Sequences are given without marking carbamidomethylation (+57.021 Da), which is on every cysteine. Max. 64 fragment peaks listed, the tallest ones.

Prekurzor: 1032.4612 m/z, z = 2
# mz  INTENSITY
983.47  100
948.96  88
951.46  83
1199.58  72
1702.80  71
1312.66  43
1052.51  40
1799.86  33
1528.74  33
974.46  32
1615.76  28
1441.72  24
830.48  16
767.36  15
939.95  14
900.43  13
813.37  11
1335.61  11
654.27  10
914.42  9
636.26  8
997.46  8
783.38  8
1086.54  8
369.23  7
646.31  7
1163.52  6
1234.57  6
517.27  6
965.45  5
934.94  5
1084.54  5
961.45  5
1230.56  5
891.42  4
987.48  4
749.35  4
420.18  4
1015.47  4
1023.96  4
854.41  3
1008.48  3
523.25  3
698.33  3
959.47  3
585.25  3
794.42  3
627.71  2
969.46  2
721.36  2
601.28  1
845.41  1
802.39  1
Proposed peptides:
#1 S(+79.97)PPSSSEIFTPAHEENVR, firm
Modified residues: phosphorylation on S1
Molecular formula: C85H131N24O34P
Calculated mass: 2062.8997 Da
Explained intensity: 80%
Protein match: Mapk-regulated corepressor-interacting protein 1 (MCRIP1, C9JLW8)
Neutral mass: 2062.908 Da
Order not fixed by the main ion series: E15-R18
Labelled peaks: y4 (517.27); y5 (646.31); y6 (783.38); y7 (854.41); y8 (951.46); y9 (1052.51); y10 (1199.58); y11 (1312.66); y12 (1441.72); y12 2+ (721.36); y13 (1528.74); y14 (1615.76); y15 (1702.80); y16 (1799.86); y16 2+ (900.43); y17 2+ (948.96); y16-H2O 2+ (891.42); y17-H2O 2+ (939.95); b7-H3PO4 (654.27); b8-H3PO4 (767.36); b9-H3PO4 (914.42); b10-H3PO4 (1015.47); precursor-H3PO4 2+ (983.47); internal-PPSSSE (585.25); internal-PSSSEI (601.28)

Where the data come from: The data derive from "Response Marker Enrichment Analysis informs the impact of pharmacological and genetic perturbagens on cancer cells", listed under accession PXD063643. The biological material was derived from Homo sapiens. Sample conditions: strain: P31/FUJ; material: acute myeloid leukaemia cell line cells; health: acute myeloid leukaemia; treatment: cytarabine; dose: 2 µM; time: 6 h; extract: phosphopeptide enrichment (TiO2). Peptides were generated by digestion with trypsin. Acquisition was done on Q Exactive.